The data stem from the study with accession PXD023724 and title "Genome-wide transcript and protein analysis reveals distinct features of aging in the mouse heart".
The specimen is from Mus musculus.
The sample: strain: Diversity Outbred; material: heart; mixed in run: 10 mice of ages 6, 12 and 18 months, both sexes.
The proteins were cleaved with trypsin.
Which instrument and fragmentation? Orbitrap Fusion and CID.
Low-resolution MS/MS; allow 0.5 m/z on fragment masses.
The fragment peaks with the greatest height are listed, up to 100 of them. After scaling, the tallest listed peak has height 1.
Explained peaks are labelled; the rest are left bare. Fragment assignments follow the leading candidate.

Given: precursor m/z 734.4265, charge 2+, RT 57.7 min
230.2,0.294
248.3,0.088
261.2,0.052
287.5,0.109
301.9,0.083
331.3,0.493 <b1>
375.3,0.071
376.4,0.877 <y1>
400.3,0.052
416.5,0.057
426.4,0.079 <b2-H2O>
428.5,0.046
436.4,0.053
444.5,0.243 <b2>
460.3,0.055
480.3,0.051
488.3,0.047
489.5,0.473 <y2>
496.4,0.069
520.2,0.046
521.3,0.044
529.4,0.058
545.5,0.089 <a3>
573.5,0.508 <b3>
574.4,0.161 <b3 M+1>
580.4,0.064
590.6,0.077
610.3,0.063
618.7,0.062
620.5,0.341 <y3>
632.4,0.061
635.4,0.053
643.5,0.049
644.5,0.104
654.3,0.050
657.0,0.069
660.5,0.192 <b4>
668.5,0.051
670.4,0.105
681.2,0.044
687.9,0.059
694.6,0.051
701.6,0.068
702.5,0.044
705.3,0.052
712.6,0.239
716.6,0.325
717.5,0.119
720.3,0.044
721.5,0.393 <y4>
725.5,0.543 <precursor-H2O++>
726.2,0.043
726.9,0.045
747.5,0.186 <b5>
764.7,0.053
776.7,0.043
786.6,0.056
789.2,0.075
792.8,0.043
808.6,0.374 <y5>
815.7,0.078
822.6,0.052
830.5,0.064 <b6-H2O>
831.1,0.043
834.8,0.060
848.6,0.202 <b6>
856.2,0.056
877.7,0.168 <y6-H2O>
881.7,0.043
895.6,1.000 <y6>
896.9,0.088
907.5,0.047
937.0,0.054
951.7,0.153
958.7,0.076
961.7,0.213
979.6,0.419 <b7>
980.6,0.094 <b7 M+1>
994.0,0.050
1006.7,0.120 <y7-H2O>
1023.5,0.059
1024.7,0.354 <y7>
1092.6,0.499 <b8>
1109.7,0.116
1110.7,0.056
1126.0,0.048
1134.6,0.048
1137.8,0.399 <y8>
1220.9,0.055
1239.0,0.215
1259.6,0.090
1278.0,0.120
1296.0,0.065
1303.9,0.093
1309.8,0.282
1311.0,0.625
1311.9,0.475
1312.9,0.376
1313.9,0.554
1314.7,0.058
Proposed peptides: {"(tmt)-TIESSTMLK(tmt)": 0.99}
PTMs: a TMT 6/10/11-plex tag on the N-terminus and a TMT 6/10/11-plex tag on K9; Elemental formula: C58[13C]8H116N12[15N]2O20S; Backbone bonds with an ion: 8 of 8; Protein match: Peroxisomal membrane protein PEX13 (Pex13, Q9D0K1); Taxon: Mus musculus; Neutral mass: 1466.838 Da